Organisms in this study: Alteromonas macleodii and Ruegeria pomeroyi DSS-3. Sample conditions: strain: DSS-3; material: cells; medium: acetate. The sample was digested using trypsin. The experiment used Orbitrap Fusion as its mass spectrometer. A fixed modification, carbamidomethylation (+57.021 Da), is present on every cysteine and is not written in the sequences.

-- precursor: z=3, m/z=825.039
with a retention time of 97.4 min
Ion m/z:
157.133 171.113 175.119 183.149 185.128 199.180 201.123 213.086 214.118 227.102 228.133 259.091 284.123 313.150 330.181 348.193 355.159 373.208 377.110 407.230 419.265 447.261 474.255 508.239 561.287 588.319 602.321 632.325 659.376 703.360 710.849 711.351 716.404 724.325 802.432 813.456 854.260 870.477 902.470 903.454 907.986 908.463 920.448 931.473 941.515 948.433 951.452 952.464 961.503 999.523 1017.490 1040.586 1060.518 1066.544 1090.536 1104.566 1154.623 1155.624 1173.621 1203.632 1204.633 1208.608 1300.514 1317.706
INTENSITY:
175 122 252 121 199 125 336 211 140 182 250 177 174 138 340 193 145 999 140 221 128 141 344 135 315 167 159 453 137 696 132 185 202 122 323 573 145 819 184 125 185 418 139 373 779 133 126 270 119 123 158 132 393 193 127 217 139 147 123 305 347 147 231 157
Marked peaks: 201.123 b2 | 330.181 b3-H2O | 348.193 b3 | 373.208 y3 | 377.110 GGM(+15.99)D internal | 419.265 a4 | 447.261 b4 | 474.255 y4 | 561.287 y5 | 632.325 y6 | 703.360 y7 | 802.432 y8 | 931.473 y9 | 1060.518 y10 | 1300.514 b12
Ranking:
1. ISFVCSTEGGM(+15.99)DIEEVAASTPEK (0.99)
PTMs: oxidation on M11; Formula: C103H165N25O41S2; From protein: Succinate--CoA ligase [ADP-forming] subunit beta (sucC, Q5LXC4); Residues: 131-153; Organism: Ruegeria pomeroyi
Probably co-isolated: LASGEEIHAPVVINVAGPGSAIVNR, charge 3, m/z 824.12; its peaks: 175.119 y1 | 185.128 b2 | 716.404 y7 | 813.456 y8 | 870.477 y9 | 941.515 y10 | 1040.586 y11 | 1104.566 b11 | 1154.623 y12 | 1203.632 b12